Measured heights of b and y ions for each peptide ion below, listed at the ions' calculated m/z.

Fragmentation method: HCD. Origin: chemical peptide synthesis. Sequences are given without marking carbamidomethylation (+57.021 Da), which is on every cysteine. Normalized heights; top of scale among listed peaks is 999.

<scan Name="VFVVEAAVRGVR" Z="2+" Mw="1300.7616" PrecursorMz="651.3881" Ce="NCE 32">
<masses>247.144 175.119 346.213 364.730 601.854 528.320 956.564 857.495 1127.657 478.785 331.209 728.453 1055.632 815.466 445.281 971.567 586.378</masses>
<heights>999 490 480 420 310 300 250 230 190 160 140 140 140 50 40 40 30</heights>
<annotation>"b2" "y1" "b3" "y7^2" "y11^2" "y10^2" "y9" "y8" "b11" "y9^2" "y3" "y7" "y10" "b8" "b4" "b9" "y5"</annotation>
</scan>

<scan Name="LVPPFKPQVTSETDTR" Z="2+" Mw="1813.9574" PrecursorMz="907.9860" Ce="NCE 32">
<masses>801.910 276.167 1133.543 753.383 1505.759 213.160 1261.638 175.119 631.323 809.364 1408.707 1602.812 492.241 567.275</masses>
<heights>999 300 300 70 40 30 30 20 20 20 20 20 10 10</heights>
<annotation>"y14^2" "y2" "y10" "y13^2" "y13" "b2" "y11" "y1" "y11^2" "y7" "y12" "y14" "y4" "y10^2"</annotation>
</scan>

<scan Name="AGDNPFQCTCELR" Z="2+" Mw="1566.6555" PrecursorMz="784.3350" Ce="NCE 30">
<masses>605.771 838.355 1210.534 966.413 1113.482 678.324 175.119 358.136 288.203 577.276 244.093 662.792 557.244 417.246 602.257 730.315 455.188 483.710 129.066</masses>
<heights>999 969 889 839 480 330 260 240 170 170 140 130 120 110 90 90 70 50 20</heights>
<annotation>"y9^2" "y6" "y9" "y7" "y8" "y5" "y1" "b4" "y2" "y4" "b3" "y10^2" "y8^2" "y3" "b6" "b7" "b5" "y7^2" "b2"</annotation>
</scan>

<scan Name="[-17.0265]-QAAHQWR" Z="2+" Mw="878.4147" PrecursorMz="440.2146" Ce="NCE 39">
<masses>489.257 175.119 361.198 313.662 391.172 626.316 519.231 183.076 697.353</masses>
<heights>999 869 539 460 260 210 80 60 40</heights>
<annotation>"y3" "y1" "y2" "y4^2" "b4" "y4" "b5" "b2" "y5"</annotation>
</scan>

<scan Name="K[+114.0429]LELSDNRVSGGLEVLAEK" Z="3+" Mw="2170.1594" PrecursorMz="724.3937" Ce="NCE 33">
<masses>908.476 843.955 965.018 686.383 147.113 806.918 787.413 347.193 485.272 276.155 460.277 356.229 685.855 742.397 856.452 1002.547 743.897 559.345 598.356 915.515 800.415 657.344</masses>
<heights>999 559 519 490 410 410 400 320 260 210 210 190 160 160 130 120 100 90 80 80 70 60</heights>
<annotation>"y17^2" "y16^2" "y18^2" "y13^2" "y1" "b14^2" "y15^2" "y3" "b3" "y2" "y4" "b2" "b12^2" "b13^2" "b15^2" "y10" "y14^2" "y5" "b4" "y9" "b6" "b11^2"</annotation>
</scan>

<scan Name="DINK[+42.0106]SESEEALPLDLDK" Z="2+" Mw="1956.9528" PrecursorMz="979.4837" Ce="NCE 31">
<masses>700.388 513.267 813.472 1445.701 1229.626 490.251 884.509 1358.669 147.113 229.118 375.224 262.140 343.161 1013.551</masses>
<heights>999 180 160 160 140 120 120 100 90 90 90 40 40 40</heights>
<annotation>"y6" "b4" "y7" "y13" "y11" "y4" "y8" "y12" "y1" "b2" "y3" "y2" "b3" "y9"</annotation>
</scan>

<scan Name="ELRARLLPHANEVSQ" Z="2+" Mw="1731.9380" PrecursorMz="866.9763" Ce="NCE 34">
<masses>700.891 802.455 793.942 636.370 881.411 579.349 147.076 750.426 543.830 234.108 852.541 784.358 1334.718 399.235 626.373 994.495 647.299</masses>
<heights>999 699 509 390 360 200 190 190 180 140 140 100 100 90 70 50 40</heights>
<annotation>"b12^2" "y14^2" "b14^2" "b11^2" "y8" "b10^2" "y1" "b13^2" "b9^2" "y2" "b7" "y7" "y12" "b3" "b5" "y9" "y6"</annotation>
</scan>

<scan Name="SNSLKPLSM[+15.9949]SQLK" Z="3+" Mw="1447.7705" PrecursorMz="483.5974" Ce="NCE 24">
<masses>624.355 524.297 202.082 919.492 580.839 709.355 475.287 460.250 622.323 681.376 355.181 289.114 147.113 260.197 311.665 822.439 740.430 1047.587</masses>
<heights>999 450 350 350 140 140 130 110 100 100 60 50 40 20 20 20 10 10</heights>
<annotation>"y11^2" "y9^2" "b2" "y8" "y10^2" "y6" "y4" "y8^2" "y5" "y12^2" "y6^2" "b3" "y1" "y2" "y5^2" "y7" "b7" "y9"</annotation>
</scan>

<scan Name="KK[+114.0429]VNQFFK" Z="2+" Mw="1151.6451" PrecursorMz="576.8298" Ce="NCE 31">
<masses>782.420 147.113 294.181 859.478 1024.557 712.410 371.240 1006.547 683.351 441.250 356.709 430.243 584.351 512.782 470.309 569.308 342.179</masses>
<heights>999 988 957 841 841 799 441 399 379 263 242 221 189 158 147 126 74</heights>
<annotation>"y6" "y1" "y2" "b6" "y7" "b5" "b2" "b7" "y5" "y3" "b5^2" "b6^2" "b4" "y7^2" "b3" "y4" "y5^2"</annotation>
</scan>

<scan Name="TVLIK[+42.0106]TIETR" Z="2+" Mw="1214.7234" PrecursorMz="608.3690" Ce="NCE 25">
<masses>508.311 789.446 1015.615 201.123 902.531 619.341 314.207 451.769 276.167 405.209 427.292 518.293 395.227 597.397 175.119 557.845 698.445 940.571</masses>
<heights>999 609 539 420 400 380 360 170 100 100 100 100 70 60 20 20 20 10</heights>
<annotation>"y8^2" "y6" "y8" "b2" "y7" "y5" "b3" "y7^2" "y2" "y3" "b4" "y4" "y6^2" "b5" "y1" "y9^2" "b6" "b8"</annotation>
</scan>

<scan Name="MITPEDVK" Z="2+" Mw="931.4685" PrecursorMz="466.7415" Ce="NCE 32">
<masses>688.351 587.304 246.181 245.132 361.208 801.435 147.113 294.155 346.180 490.251 344.679</masses>
<heights>999 749 440 430 170 170 150 100 100 90 40</heights>
<annotation>"y6" "y5" "y2" "b2" "y3" "y7" "y1" "y5^2" "b3" "y4" "y6^2"</annotation>
</scan>

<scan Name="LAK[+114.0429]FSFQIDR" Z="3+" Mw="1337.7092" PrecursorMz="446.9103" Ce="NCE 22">
<masses>403.230 531.289 577.801 613.320 661.367 290.146 185.128 678.357 808.435 339.682 765.389 175.119 427.266 468.751 266.148 574.335 912.457 404.721 456.732 936.494 202.119 383.198 287.671 525.293</masses>
<heights>999 819 689 460 260 240 220 180 170 140 120 110 110 110 100 100 90 80 70 70 50 30 10 10</heights>
<annotation>"y3" "y4" "y8^2" "y9^2" "b5" "y2" "b2" "y5" "b6" "y5^2" "y6" "y1" "b3" "b7^2" "y4^2" "b4" "y7" "b6^2" "y7^2" "b7" "y3^2" "y6^2" "b4^2" "b8^2"</annotation>
</scan>

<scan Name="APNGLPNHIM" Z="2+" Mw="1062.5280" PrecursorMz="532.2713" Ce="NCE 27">
<masses>611.297 496.753 401.204 895.445 801.400 453.246 457.746 781.403 150.058 169.097 340.162 263.142</masses>
<heights>999 719 480 470 390 290 290 280 260 220 180 150</heights>
<annotation>"y5" "y9^2" "b8^2" "y8" "b8" "b5" "b9^2" "y7" "y1" "b2" "b4" "y2"</annotation>
</scan>

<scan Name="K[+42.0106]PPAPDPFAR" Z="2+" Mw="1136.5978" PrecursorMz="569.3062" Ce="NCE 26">
<masses>484.253 870.447 490.277 702.357 268.166 435.727 436.255 648.335 351.682 365.218 967.500 773.394 175.119</masses>
<heights>999 979 410 370 220 220 210 110 60 60 60 50 10</heights>
<annotation>"y9^2" "y8" "y4" "y6" "b2" "y8^2" "b4" "b6" "y6^2" "b3" "y9" "y7" "y1"</annotation>
</scan>